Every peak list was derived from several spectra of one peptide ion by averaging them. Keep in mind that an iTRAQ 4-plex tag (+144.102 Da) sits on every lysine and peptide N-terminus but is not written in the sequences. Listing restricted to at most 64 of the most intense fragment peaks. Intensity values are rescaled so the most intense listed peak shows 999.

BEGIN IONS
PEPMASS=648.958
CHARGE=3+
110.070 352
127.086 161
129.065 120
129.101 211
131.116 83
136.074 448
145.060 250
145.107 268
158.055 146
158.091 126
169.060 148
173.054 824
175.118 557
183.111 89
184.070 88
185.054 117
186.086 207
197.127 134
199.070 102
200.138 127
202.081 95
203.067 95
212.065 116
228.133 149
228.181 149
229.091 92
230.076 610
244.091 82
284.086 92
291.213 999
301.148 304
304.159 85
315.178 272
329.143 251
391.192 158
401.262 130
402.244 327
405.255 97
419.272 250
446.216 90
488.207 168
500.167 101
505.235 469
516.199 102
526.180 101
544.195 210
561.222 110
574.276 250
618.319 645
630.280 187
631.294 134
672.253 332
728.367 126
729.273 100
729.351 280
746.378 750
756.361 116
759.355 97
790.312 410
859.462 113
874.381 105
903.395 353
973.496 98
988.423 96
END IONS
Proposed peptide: S[Phospho]TMQGQDNIQINSER 0.65 / ST[Phospho]MQGQDNIQINSER 0.35
Ion assignments (top candidate): 145.11: whole tag | 158.09: y1-NH3 | 175.12: y1 | 301.15: y5-NH3^2 | 304.16: y2 | 315.18: b2-H3PO4 | 391.19: y3 | 446.22: b3-H3PO4 | 488.21: y4-NH3 | 505.24: y4 | 516.20: a3 | 526.18: b3-H2O | 544.20: b3 | 574.28: b4-H3PO4 | 618.32: y5 | 631.29: b5-H3PO4 | 672.25: b4 | 728.37: y6-H2O | 729.27: b5 | 729.35: y6-NH3 | 746.38: y6 | 759.36: b6-H3PO4 | 859.46: y7 | 874.38: b7-H3PO4 | 973.50: y8 | 988.42: b8-H3PO4

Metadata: Sample from Plasmodium falciparum. Which fragmentation method? HCD.